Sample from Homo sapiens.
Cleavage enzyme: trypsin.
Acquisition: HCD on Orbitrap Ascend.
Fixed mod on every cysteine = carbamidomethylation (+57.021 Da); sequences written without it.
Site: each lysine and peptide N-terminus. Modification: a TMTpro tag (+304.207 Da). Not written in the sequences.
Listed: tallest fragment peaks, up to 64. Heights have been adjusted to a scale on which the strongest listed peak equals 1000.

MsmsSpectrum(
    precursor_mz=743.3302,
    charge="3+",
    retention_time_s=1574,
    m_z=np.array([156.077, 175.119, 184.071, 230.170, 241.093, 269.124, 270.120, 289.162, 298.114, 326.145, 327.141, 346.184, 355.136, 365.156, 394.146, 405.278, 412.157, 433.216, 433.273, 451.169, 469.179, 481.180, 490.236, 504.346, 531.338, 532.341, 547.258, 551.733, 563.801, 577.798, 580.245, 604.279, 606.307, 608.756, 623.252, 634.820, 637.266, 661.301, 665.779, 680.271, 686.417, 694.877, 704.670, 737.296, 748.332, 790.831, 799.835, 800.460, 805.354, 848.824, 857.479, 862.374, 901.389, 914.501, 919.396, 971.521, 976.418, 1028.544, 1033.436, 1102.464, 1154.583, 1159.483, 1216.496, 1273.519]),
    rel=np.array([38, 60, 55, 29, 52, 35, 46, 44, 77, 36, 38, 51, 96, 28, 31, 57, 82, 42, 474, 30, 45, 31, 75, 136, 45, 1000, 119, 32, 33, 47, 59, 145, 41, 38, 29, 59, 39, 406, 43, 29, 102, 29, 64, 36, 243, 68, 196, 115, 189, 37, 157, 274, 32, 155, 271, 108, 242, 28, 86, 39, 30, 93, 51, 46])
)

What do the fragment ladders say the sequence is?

Taking the precursor at m/z 743.3302 with its charge of 3+, we get a neutral mass of 2226.969 Da.

y ladder (C-terminus first), start = water + proton (19.018):
y1 175.119: +156.101 = R
y? 289.162: +114.043 = tentatively N, or G + G
y? 346.184: +57.022 = G
y? 433.216: +87.032 = S
y? 490.236: +57.020 = G
y? 547.258: +57.022 = G
y? 604.279: +57.021 = G
y? 661.301: +57.022 = G
y? 748.332: +87.031 = S
y? 805.354: +57.022 = G
y? 862.374: +57.020 = G
y? 919.396: +57.022 = G
y? 976.418: +57.022 = G
y? 1033.436: +57.018 = G
Mass difference, last y ion to MH+: 1194.54 = an unassigned stretch

b-ion ladder, read starting at the N-terminus, from a single proton (1.007):
b1 433.273: +432.266 = Q with the terminal +304.21
b2 532.341: +99.068 = V
b4 686.417: +154.076 = a mass that would fit G + P
b? 800.460: +114.043 = tentatively N, or G + G
b? 857.479: +57.019 = G
b? 914.501: +57.022 = G
b? 971.521: +57.020 = G
b? 1028.544: +57.023 = G

Joining the ladders at b 1028.544 and y 1033.436: 167.00 = S(+79.97)

Result: QV<154.076><114.043>GGGGS[+79.9663]GGGGGSGGGGSG<114.043>R, incomplete where a mass is shown.

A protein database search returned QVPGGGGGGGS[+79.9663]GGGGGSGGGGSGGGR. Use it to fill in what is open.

154.076: PG, 154.074 by calculation
114.043: GG, 114.043 by calculation
114.043: GG, 114.043 by calculation
Whole peptide: calculated 2226.969 Da, measured 2226.969.

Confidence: very high, 99%
Annotated peaks: 175.119 y(1); 269.124 int. PGGG; 289.162 y(3); 326.145 int. PGGGG; 346.184 y(4); 405.278 a(1); 433.216 y(5); 433.273 b(1); 490.236 y(6); 504.346 a(2); 532.341 b(2); 547.258 y(7); 551.733 y(16)-H3PO4++; 580.245 y(17)-H3PO4++; 604.279 y(8); 608.756 y(18)-H3PO4++; 637.266 y(19)-H3PO4++; 661.301 y(9); 665.779 y(20)-H3PO4++; 686.417 b(4); 748.332 y(10); 799.835 y(24)-H3PO4++; 800.460 b(6); 805.354 y(11); 848.824 y(24)++; 857.479 b(7); 862.374 y(12); 901.389 y(13)-H2O; 914.501 b(8); 919.396 y(13); 971.521 b(9); 976.418 y(14); 1028.544 b(10); 1033.436 y(15); 1102.464 y(16)-H3PO4; 1154.583 b(12)-H3PO4; 1159.483 y(17)-H3PO4; 1216.496 y(18)-H3PO4; 1273.519 y(19)-H3PO4